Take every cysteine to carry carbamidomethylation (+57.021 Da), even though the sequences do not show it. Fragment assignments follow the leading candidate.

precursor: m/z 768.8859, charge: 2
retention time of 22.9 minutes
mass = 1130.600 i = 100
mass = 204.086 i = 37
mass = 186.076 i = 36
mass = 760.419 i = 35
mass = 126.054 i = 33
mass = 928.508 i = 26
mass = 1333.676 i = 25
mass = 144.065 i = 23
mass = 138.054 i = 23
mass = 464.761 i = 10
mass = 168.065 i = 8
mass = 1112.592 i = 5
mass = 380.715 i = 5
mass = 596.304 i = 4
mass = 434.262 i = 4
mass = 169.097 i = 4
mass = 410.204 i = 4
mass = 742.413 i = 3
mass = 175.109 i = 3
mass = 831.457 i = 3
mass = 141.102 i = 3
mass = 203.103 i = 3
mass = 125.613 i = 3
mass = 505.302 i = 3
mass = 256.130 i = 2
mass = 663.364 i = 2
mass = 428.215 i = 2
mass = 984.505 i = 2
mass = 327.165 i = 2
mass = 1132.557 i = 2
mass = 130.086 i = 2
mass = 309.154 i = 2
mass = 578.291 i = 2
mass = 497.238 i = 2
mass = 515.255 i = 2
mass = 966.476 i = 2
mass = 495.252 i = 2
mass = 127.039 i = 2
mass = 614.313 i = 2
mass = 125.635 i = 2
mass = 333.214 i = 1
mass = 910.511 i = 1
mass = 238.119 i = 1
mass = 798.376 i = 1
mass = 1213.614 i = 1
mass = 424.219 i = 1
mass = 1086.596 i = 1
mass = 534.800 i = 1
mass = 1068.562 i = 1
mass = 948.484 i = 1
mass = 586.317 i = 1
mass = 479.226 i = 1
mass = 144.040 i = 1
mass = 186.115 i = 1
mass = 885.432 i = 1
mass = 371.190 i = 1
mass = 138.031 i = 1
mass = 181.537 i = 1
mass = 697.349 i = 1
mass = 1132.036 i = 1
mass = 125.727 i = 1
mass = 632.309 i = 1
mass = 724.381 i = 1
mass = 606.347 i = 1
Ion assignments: 333.214 -> y3 +SVK, 434.262 -> y4 +T, 505.302 -> y5 +A, 606.347 -> y6 +T, 663.364 -> y7 +G, 760.419 -> y8 +P, 380.715 -> y8++, 831.457 -> y9 +A, 928.508 -> y10 +P, 464.761 -> y10++, 203.103 -> b2 +TT, 371.190 -> b4 +PA, 697.349 -> b8, 885.432 -> b10 +TS, 984.505 -> b11 +V, 130.086 -> y1-NH3, 742.413 -> y8-H2O, 910.511 -> y10-H2O, 966.476 -> b11-H2O, 175.109 -> a2, 138.054 -> ox HexNAc fragment, 144.065 -> ox HexNAc fragment, 168.065 -> ox HexNAc-2H2O, 186.076 -> ox HexNAc-H2O, 204.086 -> ox HexNAc, 1130.600 -> Y0, 1333.676 -> Y1, 141.102 -> PA-CO internal, 169.097 -> PA internal, 238.119 -> PGT-H2O internal, 256.130 -> PGT internal, 327.165 -> APGT internal, 424.219 -> PAPGT internal, 428.215 -> PGTAT internal
Best hit: TTPAPGTATSVK and O-linked sugar of composition HexNAc2 (+406.159 Da), position not fixed by the fragments
ID confidence: 0.90
Competing matches: none
Measured neutral mass: 1535.757 Da

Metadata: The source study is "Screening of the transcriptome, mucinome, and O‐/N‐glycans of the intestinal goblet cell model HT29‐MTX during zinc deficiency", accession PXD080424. The sample was obtained from Homo sapiens. Proteolysis was carried out with trypsin. Tandem mass spectra were obtained on Orbitrap Eclipse by means of HCD fragmentation.